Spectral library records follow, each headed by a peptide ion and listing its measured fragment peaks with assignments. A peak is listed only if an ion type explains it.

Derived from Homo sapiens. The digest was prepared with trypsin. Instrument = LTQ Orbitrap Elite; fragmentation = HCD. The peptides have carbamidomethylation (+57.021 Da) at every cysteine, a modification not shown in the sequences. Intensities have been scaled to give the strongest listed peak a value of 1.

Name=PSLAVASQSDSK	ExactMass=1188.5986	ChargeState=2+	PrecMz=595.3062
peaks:
m/z 129.102 intensidad 0.36 = y1-H2O+
m/z 130.086 intensidad 0.12 = y1-NH3+
m/z 143.118 intensidad 0.11 = internal AV-CO
m/z 147.113 intensidad 0.22 = y1+
m/z 157.097 intensidad 0.40 = a2+
m/z 167.081 intensidad 0.51 = b2-H2O+
m/z 171.112 intensidad 0.10 = internal AV
m/z 173.128 intensidad 0.10 = internal SL-CO
m/z 185.092 intensidad 0.76 = b2+
m/z 201.123 intensidad 0.16 = internal SL
m/z 216.098 intensidad 0.11 = internal SQ
m/z 234.144 intensidad 0.37 = y2+
m/z 272.162 intensidad 0.10 = internal SLA
m/z 280.165 intensidad 0.54 = b3-H2O+
m/z 298.176 intensidad 0.48 = b3+
m/z 341.219 intensidad 0.16 = a4+
m/z 349.170 intensidad 0.16 = y3+
m/z 369.213 intensidad 0.59 = b4+
m/z 436.203 intensidad 0.34 = y4+
m/z 468.282 intensidad 0.10 = b5+
m/z 547.239 intensidad 0.10 = y5-NH3+
m/z 564.262 intensidad 0.11 = y5+
m/z 651.294 intensidad 0.57 = y6+
m/z 704.318 intensidad 0.11 = y7-H2O+
m/z 722.331 intensidad 1.00 = y7+
m/z 821.401 intensidad 0.73 = y8+
m/z 892.435 intensidad 0.76 = y9+
m/z 1005.520 intensidad 0.38 = y10+
m/z 1092.552 intensidad 0.50 = y11+
END
Certainty: 99%